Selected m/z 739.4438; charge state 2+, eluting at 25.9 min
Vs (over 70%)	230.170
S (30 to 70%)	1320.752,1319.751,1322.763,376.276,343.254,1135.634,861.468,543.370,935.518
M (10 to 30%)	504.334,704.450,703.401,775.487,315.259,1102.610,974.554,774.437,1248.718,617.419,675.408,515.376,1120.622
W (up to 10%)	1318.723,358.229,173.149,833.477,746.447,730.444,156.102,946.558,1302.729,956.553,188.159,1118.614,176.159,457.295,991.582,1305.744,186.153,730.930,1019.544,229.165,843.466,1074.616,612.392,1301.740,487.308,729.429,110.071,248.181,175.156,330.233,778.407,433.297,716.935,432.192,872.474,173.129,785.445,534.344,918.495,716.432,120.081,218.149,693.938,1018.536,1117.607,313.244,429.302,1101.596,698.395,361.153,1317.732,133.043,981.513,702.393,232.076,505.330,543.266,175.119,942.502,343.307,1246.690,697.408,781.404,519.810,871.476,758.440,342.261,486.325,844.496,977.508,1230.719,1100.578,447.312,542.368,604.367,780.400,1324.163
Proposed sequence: [TMT6plex]-LK[Lactyl]C[Carbamidomethyl]ASLQK[TMT6plex] (prob. 0.75)
Measured neutral mass: 1476.873 Da
Fragment ions: imm C(cam) = 133.043; tag ion = 230.170; C[Carbamidomethyl]A internal = 232.076; a1 = 315.259; b1 = 343.254; K[Lactyl]C[Carbamidomethyl] internal = 361.153; y1 = 376.276; K[Lactyl]C[Carbamidomethyl]A internal = 432.192; y2-H2O = 486.325; y2-NH3 = 487.308; y2 = 504.334; a2 = 515.376; b2 = 543.370; y3 = 617.419; a3 = 675.408; b3 = 703.401; y4 = 704.450; precursor-H2O++ = 730.444; precursor-NH3++ = 730.930; a4 = 746.447; b4 = 774.437; y5 = 775.487; a5 = 833.477; b5-H2O = 843.466; b5 = 861.468; y6-NH3 = 918.495; y6 = 935.518; a6 = 946.558; b6 = 974.554; a7 = 1074.616; b7 = 1102.610; y7-NH3 = 1118.614; y7 = 1135.634

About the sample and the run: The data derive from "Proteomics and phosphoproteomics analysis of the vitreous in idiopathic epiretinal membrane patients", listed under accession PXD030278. Sample from Homo sapiens. Recorded for this sample: material: vitreous humor. Proteins were cut into peptides with trypsin. Spectra from Orbitrap Exploris 480, fragmentation method HCD.